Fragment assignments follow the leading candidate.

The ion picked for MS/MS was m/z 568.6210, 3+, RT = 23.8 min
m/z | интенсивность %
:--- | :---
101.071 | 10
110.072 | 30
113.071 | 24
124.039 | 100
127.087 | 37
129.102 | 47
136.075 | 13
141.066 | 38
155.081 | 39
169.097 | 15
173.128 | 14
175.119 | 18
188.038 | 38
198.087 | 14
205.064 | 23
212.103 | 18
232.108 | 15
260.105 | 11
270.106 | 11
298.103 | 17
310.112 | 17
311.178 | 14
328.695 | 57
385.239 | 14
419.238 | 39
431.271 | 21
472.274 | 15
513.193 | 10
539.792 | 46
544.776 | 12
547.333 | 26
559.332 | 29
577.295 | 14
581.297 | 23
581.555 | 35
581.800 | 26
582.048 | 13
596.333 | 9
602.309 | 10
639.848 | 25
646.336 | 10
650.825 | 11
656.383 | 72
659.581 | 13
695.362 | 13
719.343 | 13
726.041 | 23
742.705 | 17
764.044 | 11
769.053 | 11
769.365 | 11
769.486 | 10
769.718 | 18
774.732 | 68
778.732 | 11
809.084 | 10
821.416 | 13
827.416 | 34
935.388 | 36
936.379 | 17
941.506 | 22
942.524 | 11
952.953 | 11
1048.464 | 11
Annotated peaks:
- y1 +R, 175.119
- y3 +KQ, 431.271
- y4 +Q, 559.332
- y5 +P, 656.383
- y5++, 328.695
- y6++ +I, 385.239
- y8 +GD, 941.506
- y9++ +H, 539.792
- y10++ +L, 596.333
- y11++ +S, 639.848
- b3 +[Gln->pyro-Glu]-QDA, 298.103
- b5 +QS, 513.193
- b9, 935.388
- b10 +I, 1048.464
- y12-NH3++, 695.362
- a3, 270.106
- internal-HGD, 310.112
- imm. Q, 101.071
- imm. H, 110.072
Candidates:
1. [Gln->pyro-Glu]-QDAQSLHGDIPQKQR - very high
Molecular formula: C71H114N24O25
Monoisotopic mass: 1702.8387 Da
Precursor error: +1.5 ppm
Matched intensity: 32%
Backbone bonds with an ion: 10 of 14
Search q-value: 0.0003
Source protein: Nucleolar RNA helicase 2 (DDX21, Q9NR30)
Residues: 462-476
Species: Homo sapiens
Precursor neutral mass: 1702.841 Da

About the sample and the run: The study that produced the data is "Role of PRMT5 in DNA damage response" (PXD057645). The sample material stems from Homo sapiens. Protein digestion was performed with trypsin. The peptide ions were fragmented by HCD; the mass spectrometer was Orbitrap Exploris 240.